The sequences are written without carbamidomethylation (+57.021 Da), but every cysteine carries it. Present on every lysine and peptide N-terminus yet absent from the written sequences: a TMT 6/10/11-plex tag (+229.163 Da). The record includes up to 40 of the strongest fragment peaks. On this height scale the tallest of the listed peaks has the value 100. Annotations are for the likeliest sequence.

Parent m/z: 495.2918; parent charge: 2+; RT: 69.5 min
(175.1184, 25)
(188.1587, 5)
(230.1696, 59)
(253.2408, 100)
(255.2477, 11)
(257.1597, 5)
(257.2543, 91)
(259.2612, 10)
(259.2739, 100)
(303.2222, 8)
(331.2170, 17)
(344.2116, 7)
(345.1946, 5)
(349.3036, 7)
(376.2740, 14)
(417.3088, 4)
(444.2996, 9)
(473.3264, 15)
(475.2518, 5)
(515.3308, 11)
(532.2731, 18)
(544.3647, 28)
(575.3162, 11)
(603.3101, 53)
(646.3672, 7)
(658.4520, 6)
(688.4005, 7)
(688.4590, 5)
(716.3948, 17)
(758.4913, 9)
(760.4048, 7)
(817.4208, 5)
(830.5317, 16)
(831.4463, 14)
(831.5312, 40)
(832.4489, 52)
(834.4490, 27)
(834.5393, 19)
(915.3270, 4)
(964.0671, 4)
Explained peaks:
175.1184  y1
515.3308  y5
646.3672  y6
344.2116  b1
475.2518  b2
532.2731  b3
603.3101  b4
716.3948  b5
257.1597  y2-NH3
575.3162  a4
688.4005  a5
230.1696  whole tag
Ranked matches:
1. NMGAIVR, 99%
Modified residues: only the fixed ones
Chemical formula: C39[13C]4H77N12[15N]O11S
Mass error: -0.0 ppm
Share of listed intensity explained: 26%
Bond coverage: 6 of 6
Residues the ladder does not order: none

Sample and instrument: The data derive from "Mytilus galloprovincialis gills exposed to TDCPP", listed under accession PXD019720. Sample source (organism): Mytilus galloprovincialis. Recorded for this sample: run type: fraction series; material: gills; mixed conditions: control, solvent control (acetone) and TDCPP 10 µg/L at 7 and 28 days; extract: high pH reversed-phase peptide fraction; fraction: fraction 6. Protease used: trypsin. Analysis was carried out on LTQ Orbitrap Elite.